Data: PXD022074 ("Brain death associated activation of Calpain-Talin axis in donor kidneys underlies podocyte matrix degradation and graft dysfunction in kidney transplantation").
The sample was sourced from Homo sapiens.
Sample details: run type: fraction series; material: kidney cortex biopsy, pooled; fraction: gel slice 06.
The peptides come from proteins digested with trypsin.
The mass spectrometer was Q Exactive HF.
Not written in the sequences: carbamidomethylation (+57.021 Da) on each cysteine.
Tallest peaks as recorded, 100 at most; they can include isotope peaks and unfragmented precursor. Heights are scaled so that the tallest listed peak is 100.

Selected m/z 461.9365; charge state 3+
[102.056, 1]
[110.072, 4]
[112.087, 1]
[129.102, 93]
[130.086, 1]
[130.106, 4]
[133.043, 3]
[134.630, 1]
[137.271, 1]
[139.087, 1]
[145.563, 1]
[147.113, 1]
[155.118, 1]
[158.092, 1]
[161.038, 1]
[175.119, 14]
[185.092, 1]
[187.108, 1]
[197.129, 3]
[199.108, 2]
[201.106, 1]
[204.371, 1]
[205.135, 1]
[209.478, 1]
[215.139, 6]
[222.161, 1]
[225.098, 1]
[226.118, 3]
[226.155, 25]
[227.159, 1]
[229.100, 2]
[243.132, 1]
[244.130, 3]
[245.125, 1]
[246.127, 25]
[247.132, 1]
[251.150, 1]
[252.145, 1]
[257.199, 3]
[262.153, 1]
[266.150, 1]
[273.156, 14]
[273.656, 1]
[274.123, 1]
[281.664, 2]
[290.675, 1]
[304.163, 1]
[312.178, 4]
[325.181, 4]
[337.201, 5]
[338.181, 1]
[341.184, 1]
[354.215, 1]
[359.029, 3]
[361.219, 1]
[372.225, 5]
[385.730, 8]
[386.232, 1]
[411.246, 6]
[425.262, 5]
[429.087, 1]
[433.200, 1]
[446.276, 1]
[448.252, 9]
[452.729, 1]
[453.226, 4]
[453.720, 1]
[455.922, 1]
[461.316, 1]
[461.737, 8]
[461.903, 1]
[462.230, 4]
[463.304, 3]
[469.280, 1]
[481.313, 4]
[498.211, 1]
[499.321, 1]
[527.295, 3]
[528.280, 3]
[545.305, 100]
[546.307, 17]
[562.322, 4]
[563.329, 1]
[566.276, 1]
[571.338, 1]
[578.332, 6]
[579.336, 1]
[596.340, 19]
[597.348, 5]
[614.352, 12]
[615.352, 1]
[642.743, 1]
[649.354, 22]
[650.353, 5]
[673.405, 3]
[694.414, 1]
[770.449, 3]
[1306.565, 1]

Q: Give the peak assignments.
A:
m/z 175.119: y1
m/z 262.153: y2
m/z 361.219: y3
m/z 448.252: y4
m/z 545.305: y5
m/z 273.156: y5^2+
m/z 673.405: y6
m/z 337.201: y6^2+
m/z 770.449: y7
m/z 385.730: y7^2+
m/z 571.338: y10^2+
m/z 243.132: b2
m/z 499.321: b4
m/z 614.352: b5
m/z 158.092: y1-NH3
m/z 245.125: y2-NH3
m/z 527.295: y5-H2O
m/z 528.280: y5-NH3
m/z 481.313: b4-H2O
m/z 596.340: b5-H2O
m/z 411.246: b7-H2O^2+
m/z 102.056: a1
m/z 215.139: a2
m/z 185.092: int PS
m/z 187.108: int SV
m/z 226.155: int PK
m/z 244.130: int KD
m/z 257.199: int KK
m/z 341.184: int KDP
m/z 372.225: int KKD
m/z 469.280: int KKDP
m/z 112.087: immonium R-NH3
m/z 227.159: int PK M+1
m/z 273.656: y5^2+ M+1
m/z 386.232: y7^2+ M+1
m/z 546.307: y5 M+1
m/z 597.348: b5-H2O M+1
m/z 615.352: b5 M+1

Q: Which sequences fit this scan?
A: ELKKDPKPSVSR (confidence 0.99)

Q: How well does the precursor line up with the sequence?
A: Expected m/z 461.9367; deviation -0.4 ppm.

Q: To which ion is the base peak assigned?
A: m/z 545.305 is y5: the last 5 residues (PSVSR), charge 1+.

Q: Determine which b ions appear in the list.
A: b2, b4 and b5.

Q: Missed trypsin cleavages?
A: 2 left uncut: after K3 and K4.